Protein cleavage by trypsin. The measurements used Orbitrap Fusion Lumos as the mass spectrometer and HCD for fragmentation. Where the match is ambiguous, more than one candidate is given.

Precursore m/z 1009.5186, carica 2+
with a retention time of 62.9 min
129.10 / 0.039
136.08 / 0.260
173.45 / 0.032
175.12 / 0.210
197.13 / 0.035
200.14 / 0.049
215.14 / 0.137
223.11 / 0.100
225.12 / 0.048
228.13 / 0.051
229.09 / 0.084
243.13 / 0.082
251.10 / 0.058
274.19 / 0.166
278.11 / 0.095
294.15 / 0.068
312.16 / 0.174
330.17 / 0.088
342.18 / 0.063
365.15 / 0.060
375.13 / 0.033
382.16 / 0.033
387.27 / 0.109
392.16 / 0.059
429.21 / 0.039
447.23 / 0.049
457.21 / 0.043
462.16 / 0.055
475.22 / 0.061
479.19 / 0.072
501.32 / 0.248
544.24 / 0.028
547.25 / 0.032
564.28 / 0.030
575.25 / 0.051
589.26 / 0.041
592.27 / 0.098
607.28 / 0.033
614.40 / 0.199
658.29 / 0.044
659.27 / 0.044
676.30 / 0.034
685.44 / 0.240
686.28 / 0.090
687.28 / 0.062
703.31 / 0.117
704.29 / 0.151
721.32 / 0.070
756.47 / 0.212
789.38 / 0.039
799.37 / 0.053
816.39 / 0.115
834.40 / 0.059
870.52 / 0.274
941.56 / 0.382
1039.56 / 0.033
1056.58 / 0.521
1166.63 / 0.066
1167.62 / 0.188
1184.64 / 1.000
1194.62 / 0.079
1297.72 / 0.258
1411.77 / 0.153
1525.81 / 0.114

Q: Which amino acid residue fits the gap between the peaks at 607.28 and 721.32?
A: The gap comes to 114.04. The residue that fits is asparagine (N), residue mass 114.04.

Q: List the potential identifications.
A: ELSYNNIQDANAALNIVR
How sure: confident, 99%
Next best: none close

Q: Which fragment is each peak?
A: 175.12 (y1); 274.19 (y2); 387.27 (y3); 501.32 (y4); 614.40 (y5); 685.44 (y6); 756.47 (y7); 870.52 (y8); 941.56 (y9); 1056.58 (y10); 1184.64 (y11); 1297.72 (y12); 1411.77 (y13); 1525.81 (y14); 243.13 (b2); 330.17 (b3); 607.28 (b5); 721.32 (b6); 834.40 (b7); 1039.56 (y10-NH3); 1166.63 (y11-H2O); 1167.62 (y11-NH3); 225.12 (b2-H2O); 312.16 (b3-H2O); 475.22 (b4-H2O); 589.26 (b5-H2O); 703.31 (b6-H2O); 704.29 (b6-NH3); 816.39 (b7-H2O); 215.14 (a2); 200.14 (int NI-CO); 223.11 (int SY-CO); 228.13 (int NI); 229.09 (int NN); 251.10 (int SY); 278.11 (int YN); 342.18 (int NNI); 365.15 (int SYN); 392.16 (int YNN); 479.19 (int SYNN); 136.08 (Y immonium)

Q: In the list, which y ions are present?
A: y1, y2, y3, y4, y5, y6, y7, y8, y9, y10, y11, y12, y13 and y14.

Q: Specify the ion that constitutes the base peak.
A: The ion y11 accounts for m/z 1184.64: the last 11 residues (QDANAALNIVR), charge 1+.

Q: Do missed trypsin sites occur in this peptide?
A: No, none.